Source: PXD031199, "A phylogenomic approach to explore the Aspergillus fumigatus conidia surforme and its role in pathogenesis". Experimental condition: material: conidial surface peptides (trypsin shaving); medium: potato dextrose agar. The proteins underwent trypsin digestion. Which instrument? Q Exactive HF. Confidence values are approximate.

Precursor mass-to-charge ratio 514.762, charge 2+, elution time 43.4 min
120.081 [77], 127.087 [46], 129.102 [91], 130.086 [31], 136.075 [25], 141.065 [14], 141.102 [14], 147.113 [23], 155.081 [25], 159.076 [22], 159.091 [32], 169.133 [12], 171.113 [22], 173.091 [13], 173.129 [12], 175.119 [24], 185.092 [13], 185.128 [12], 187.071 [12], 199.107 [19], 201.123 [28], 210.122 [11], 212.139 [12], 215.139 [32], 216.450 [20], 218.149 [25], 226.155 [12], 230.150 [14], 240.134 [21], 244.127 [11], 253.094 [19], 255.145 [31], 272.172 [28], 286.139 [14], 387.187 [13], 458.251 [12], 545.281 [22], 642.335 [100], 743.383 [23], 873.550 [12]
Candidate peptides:
* GDITPSWPR 99%
Modifications: none | Formula: C46H69N13O14 | Calculated mass: 1027.5087 Da | Observed mass: 1027.509 Da | Termini: one end was not made by the enzyme
Ions assigned: {"159.091": "imm. W", "175.119": "y1", "255.145": "y2-NH3", "272.172": "y2", "286.139": "b3", "387.187": "b4", "458.251": "y3", "545.281": "y4", "642.335": "y5", "743.383": "y6"}